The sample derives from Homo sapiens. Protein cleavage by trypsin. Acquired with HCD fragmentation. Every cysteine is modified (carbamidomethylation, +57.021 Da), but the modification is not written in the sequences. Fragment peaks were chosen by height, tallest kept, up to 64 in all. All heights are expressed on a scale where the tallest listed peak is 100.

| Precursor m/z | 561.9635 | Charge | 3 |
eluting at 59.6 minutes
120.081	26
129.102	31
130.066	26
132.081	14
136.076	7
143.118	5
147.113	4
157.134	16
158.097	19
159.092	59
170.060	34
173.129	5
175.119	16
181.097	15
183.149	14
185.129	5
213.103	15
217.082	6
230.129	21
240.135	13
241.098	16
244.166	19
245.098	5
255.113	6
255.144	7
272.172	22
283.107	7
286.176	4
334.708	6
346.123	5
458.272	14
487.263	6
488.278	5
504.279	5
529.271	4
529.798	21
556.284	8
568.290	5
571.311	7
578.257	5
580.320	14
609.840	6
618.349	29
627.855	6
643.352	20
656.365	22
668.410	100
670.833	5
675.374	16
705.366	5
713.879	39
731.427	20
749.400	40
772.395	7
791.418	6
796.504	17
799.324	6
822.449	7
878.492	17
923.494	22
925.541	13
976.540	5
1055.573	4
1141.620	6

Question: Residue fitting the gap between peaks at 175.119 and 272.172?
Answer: That is a gap of 97.053, so it matches proline (P) (residue mass 97.053).

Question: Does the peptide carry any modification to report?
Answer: Yes, this peptide carries deamidation on N3.

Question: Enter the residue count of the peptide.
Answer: The peptide is 15 residues long.

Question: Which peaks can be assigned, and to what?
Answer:
175.119 → y1+ +R
272.172 → y2+ +P
458.272 → y4+ +SV
668.410 → y6+ +PL
334.708 → y6++
796.504 → y7+ +K
925.541 → y8+ +E
1141.620 → y10+ +SE
571.311 → y10++
627.855 → y11++ +L
656.365 → y12++ +G
713.879 → y13++ +N[+0.9840]
749.400 → y14++ +A
255.144 → y2-NH3+
705.366 → y13-NH3++
230.129 → a2+
556.284 → p-NH3+++
217.082 → int SE
346.123 → int SEE
159.092 → W immonium

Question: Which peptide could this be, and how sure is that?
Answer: WAN[+0.9840]GLSEEKPLSVPR (prob. 99%)

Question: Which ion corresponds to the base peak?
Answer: For m/z 668.410, the assignment is y6+: the last 6 residues (PLSVPR), charge 1+.